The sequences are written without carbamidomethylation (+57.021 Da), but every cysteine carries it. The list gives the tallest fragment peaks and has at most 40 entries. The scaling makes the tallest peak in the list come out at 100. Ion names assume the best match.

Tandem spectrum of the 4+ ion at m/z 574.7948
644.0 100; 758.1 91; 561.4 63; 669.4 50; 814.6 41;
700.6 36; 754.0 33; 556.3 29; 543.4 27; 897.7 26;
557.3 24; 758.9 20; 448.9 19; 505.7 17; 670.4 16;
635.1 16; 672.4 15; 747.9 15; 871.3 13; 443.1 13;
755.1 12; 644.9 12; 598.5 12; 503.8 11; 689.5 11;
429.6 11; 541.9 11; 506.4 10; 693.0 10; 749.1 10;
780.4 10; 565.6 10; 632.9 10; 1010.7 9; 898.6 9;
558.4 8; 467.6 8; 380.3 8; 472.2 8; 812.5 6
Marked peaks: 380.3 is y(6)²⁺, 448.9 is y(7)²⁺ +H, 541.9 is y(9)²⁺ +AD, 644.0 is y(11)²⁺ +FG, 700.6 is y(12)²⁺ +L, 467.6 is y(12)³⁺, 758.1 is y(13)²⁺ +D, 814.6 is y(14)²⁺ +I, 543.4 is y(14)³⁺, 871.3 is y(15)²⁺ +L, 443.1 is b(4), 556.3 is b(5) +I, 669.4 is b(6) +L, 897.7 is b(8) +ID, 1010.7 is b(9) +L, 561.4 is y(10)-H2O²⁺, 670.4 is b(6)+i, 898.6 is b(8)+i
Candidate: RGNDILIDLFGADHHGYINR
ID confidence: almost certain, 99%
Alternative assignments: none
Error: -0.3 ppm | Share of listed intensity explained: 66% | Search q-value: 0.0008 | Protein's organism: Staphylococcus aureus | Stretches of unproven order: R1-D4, F10-G11, A12-D13, H15-R20

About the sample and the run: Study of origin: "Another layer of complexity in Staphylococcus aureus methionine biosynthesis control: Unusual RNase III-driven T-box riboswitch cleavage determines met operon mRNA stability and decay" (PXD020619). The sample is from Staphylococcus aureus subsp. aureus str. Newman. Recorded for this sample: strain: Newman; material: cells; medium: chemically defined medium without methionine; treatment: methionine addition after methionine deprivation; dose: 10 mM methionine. enzyme=trypsin. Expect fragment mass errors of up to 0.5 m/z.